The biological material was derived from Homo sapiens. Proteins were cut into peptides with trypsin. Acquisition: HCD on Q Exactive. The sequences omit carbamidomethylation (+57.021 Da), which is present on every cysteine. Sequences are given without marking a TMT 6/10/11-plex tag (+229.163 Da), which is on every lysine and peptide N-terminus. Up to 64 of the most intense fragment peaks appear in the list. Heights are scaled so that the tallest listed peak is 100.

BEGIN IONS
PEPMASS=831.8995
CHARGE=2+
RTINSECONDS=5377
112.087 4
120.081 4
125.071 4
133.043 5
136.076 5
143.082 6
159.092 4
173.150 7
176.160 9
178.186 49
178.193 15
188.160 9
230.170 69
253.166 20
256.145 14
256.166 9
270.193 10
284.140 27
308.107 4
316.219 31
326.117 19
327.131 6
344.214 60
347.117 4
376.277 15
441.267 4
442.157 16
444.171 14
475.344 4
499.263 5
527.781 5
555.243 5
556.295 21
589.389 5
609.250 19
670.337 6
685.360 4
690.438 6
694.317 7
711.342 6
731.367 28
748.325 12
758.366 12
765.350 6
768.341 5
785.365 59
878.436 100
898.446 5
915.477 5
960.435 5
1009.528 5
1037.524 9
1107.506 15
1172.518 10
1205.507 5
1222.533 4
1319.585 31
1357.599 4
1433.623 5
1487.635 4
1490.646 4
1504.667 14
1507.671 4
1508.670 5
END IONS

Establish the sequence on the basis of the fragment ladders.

Precursor record: m/z 831.8995 | charge 2+ | neutral mass 1661.784 Da.

The y-ion series, read from the C-terminus, with a start of 19.018 (water plus a proton):
y2 326.117: +307.099 = tentatively C(+57.02) + F, order unknown
y4 609.250: +283.133 = tentatively P + W, order unknown
y5 765.350: +156.100 = R
y6 878.436: +113.086 = L/I
y8 1107.506: +229.070 = tentatively D + N, order unknown
y9 1222.533: +115.027 = D
y10 1319.585: +97.052 = P
Gap from the last y ion to MH+: 343.21 = N with the terminal +229.16

b ladder (N-terminus first), start = proton (1.007):
b1 344.214: +343.207 = N with the terminal +229.16
b2 441.267: +97.053 = P
b3 556.295: +115.028 = D
b4 670.337: +114.042 = N
b5 785.365: +115.028 = D
b6 898.446: +113.081 = L/I

Combined: NPDNDLR[gap 283.133][gap 307.099]. These steps give only the mass of each gap. Each L may be isoleucine.

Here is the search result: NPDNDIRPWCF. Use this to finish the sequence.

Gap 283.133 -> PW (283.132)
Gap 307.099 -> C(cam)F (307.099)
Total: 1661.782 Da calculated, 1661.784 Da from the precursor.

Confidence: 99%
Annotation: 326.117 is y2, 609.250 is y4, 765.350 is y5, 878.436 is y6, 1107.506 is y8, 1222.533 is y9, 1319.585 is y10, 344.214 is b1, 441.267 is b2, 556.295 is b3, 670.337 is b4, 785.365 is b5, 898.446 is b6, 527.781 is b7 2+, 308.107 is y2-H2O, 748.325 is y5-NH3, 1205.507 is y9-NH3, 768.341 is b5-NH3, 1037.524 is b7-NH3, 316.219 is a1, 256.145 is int. PW-CO, 270.193 is int. IR, 284.140 is int. PW, 327.131 is int. PDN, 347.117 is int. WC, 442.157 is int. PDND, 444.171 is int. PWC, 499.263 is int. NDIR, 555.243 is int. PDNDI, 711.342 is int. PDNDIR, 112.087 is imm R-NH3, 120.081 is imm F, 133.043 is imm C(cam), 159.092 is imm W, 230.170 is intact tag